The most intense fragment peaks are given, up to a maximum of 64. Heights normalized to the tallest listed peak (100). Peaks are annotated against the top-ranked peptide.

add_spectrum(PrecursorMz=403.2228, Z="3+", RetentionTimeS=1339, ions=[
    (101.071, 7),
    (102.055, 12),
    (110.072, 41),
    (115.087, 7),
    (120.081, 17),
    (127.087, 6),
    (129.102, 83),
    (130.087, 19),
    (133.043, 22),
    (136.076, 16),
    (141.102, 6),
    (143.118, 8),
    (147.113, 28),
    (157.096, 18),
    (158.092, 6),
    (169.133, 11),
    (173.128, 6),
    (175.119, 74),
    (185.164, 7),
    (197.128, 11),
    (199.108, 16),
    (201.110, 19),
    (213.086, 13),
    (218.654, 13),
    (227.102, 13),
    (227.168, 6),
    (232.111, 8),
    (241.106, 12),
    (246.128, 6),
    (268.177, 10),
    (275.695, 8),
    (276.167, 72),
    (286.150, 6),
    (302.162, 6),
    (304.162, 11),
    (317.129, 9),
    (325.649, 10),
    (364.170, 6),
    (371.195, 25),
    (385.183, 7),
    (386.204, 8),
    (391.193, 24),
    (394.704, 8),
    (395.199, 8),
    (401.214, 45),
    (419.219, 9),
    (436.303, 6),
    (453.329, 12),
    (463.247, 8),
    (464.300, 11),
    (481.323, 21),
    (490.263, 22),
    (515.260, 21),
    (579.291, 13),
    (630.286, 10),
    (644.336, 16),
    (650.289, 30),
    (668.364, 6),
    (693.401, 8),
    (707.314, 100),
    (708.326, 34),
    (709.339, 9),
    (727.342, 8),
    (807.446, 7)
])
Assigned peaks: y1 175.12, y2 304.16, y3 401.21, y3++ 201.11, y4 515.26, y5 630.29, y6 727.34, y6++ 364.17, b4 481.32, b6 693.40, b7 807.45, y1-NH3 158.09, y2-H2O 286.15, y6-H2O 709.34, b2-NH3 268.18, b4-NH3 464.30, a4 453.33, E immonium 102.06
Ranking:
1. KRPVPDNPER: high
Mods: none
Calculated mass: 1206.6469 Da
Bonds covered: 6 of 9
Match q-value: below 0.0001
Protein: Erythroid membrane-associated protein (Ermap, Q9JLN5)
Species: Mus musculus
Measured neutral mass: 1206.647 Da
Residues whose order the peaks leave open: K1-V4
Another precursor seems to contribute: VGC[Carbamidomethyl]VDTR, 2+, precursor 403.69. Ions: b2 157.10, y2 276.17, b3 317.13, y3 391.19, y4 490.26, y5 650.29, y6 707.31

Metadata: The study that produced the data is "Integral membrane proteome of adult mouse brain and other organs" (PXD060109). Organism(s): Mus musculus. Cleaved with trypsin.